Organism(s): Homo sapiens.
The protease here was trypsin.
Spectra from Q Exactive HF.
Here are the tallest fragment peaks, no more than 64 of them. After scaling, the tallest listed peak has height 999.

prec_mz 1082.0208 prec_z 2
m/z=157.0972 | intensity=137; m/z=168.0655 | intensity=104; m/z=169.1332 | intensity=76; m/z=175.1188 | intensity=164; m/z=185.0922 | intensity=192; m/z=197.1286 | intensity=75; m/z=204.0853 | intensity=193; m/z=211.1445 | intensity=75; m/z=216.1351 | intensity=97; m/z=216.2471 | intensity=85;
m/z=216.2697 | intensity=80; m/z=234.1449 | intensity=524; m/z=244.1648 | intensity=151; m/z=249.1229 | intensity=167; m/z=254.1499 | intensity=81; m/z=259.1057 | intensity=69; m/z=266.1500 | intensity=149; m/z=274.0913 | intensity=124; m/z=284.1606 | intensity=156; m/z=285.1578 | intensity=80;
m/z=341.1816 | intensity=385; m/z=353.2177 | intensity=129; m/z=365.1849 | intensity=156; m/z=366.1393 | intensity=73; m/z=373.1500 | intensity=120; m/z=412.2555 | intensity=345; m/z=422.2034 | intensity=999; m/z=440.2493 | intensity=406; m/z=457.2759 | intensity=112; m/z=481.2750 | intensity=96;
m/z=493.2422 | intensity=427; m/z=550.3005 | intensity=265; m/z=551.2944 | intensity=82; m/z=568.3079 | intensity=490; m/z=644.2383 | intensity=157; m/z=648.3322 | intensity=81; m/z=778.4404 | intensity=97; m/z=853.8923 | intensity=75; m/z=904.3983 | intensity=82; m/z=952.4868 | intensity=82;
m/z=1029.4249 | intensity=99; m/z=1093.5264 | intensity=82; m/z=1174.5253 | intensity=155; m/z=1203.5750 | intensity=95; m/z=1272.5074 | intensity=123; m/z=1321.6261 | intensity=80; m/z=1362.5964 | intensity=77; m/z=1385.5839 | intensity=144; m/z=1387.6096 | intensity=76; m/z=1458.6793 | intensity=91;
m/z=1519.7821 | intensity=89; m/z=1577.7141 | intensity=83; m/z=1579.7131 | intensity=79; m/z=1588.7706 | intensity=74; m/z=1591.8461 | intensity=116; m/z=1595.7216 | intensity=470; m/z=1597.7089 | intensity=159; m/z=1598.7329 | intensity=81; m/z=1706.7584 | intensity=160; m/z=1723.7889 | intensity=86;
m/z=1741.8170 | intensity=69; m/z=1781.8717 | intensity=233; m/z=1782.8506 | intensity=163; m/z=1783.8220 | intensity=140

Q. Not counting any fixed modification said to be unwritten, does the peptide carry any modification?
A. Yes, the peptide carries trioxidation on C15.

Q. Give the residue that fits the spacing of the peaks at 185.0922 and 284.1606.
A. The separation is 99.0684, consistent with valine (V) at residue mass 99.0684.

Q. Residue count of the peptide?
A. It contains 20 residues.

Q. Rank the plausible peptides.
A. SPVGVQPILNEHTFC(+47.98)AGMSK [good]

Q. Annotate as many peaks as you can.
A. 157.10 (a2); 169.13 (internal PV-CO); 185.09 (b2); 197.13 (internal PV); 211.14 (internal PI); 216.14 (y2-H2O); 234.14 (y2); 249.12 (internal TF); 254.15 (internal PVG); 266.15 (b3-H2O); 284.16 (b3); 285.16 (internal GVQ); 341.18 (b4); 353.22 (internal PVGV); 365.18 (y3); 412.26 (a5); 422.20 (y4); 440.25 (b5); 481.28 (internal PVGVQ); 493.24 (y5); 550.30 (b6-H2O); 568.31 (b6); 644.24 (y6); 648.33 (b7-NH3); 778.44 (b8); 1029.42 (y9); 1272.51 (y11); 1385.58 (y12); 1519.78 (b14); 1577.71 (y14-H2O); 1595.72 (y14); 1706.76 (y15-NH3); 1723.79 (y15); 1741.82 (b16)

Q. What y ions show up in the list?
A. y2, y3, y4, y5, y6, y9, y11, y12, y14 and y15.

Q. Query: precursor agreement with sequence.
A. The error is +6.2 ppm relative to the theoretical m/z of 1082.0141.

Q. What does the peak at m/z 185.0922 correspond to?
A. m/z 185.0922, ion b2, the first 2 residues (SP), charge 1+.